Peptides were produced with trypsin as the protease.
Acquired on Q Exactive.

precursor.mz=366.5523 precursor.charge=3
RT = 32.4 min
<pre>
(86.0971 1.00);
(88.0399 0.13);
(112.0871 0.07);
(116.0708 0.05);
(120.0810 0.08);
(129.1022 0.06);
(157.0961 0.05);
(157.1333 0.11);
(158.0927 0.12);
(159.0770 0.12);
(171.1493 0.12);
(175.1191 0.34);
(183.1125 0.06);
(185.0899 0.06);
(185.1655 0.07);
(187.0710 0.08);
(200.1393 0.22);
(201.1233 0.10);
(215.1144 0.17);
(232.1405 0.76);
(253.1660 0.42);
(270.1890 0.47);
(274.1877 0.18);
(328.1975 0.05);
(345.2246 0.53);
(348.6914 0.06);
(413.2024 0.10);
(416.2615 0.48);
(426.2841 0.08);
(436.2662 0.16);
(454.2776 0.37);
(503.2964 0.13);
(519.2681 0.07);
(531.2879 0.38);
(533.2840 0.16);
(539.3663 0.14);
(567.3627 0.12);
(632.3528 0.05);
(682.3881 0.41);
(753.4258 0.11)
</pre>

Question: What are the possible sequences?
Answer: LRPSLDALGR - high

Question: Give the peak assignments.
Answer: imm L/I = 86.0971 | imm D = 88.0399 | imm R-NH3 = 112.0871 | y1-NH3 = 158.0927 | internal DA-CO = 159.0770 | y1 = 175.1191 | internal SL-H2O = 183.1125 | internal DA = 187.0710 | internal SL = 201.1233 | y2-NH3 = 215.1144 | y2 = 232.1405 | b2-NH3 = 253.1660 | b2 = 270.1890 | y3-NH3 = 328.1975 | y3 = 345.2246 | internal PSLD = 413.2024 | y4 = 416.2615 | a4 = 426.2841 | b4-H2O = 436.2662 | b4 = 454.2776 | y5 = 531.2879 | a5 = 539.3663 | b5 = 567.3627 | b6 = 682.3881 | b7 = 753.4258

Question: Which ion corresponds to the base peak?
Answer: The ion at m/z 86.0971 is imm L/I, corresponding to the immonium ion of leucine or isoleucine.